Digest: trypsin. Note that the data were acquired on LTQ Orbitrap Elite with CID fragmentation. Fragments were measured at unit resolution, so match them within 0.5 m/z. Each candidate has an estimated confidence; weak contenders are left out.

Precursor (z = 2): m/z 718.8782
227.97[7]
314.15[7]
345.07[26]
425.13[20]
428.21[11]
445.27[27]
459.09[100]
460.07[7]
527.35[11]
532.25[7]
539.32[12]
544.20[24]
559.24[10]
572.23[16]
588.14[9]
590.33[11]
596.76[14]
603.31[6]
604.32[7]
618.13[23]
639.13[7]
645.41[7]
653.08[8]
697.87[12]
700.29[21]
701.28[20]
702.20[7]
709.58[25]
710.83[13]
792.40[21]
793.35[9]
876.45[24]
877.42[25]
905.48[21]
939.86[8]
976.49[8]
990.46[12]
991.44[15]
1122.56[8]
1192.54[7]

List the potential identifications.
MIDTALAMMGVKR
Certainty: very strong

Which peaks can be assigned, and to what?
m/z 459.09: y4
m/z 590.33: y5
m/z 792.40: y7
m/z 905.48: y8
m/z 976.49: y9
m/z 539.32: y10(2+)
m/z 1192.54: y11
m/z 596.76: y11(2+)
m/z 532.25: b5
m/z 645.41: b6
m/z 572.23: y5-H2O
m/z 460.07: y4 13C
m/z 793.35: y7 13C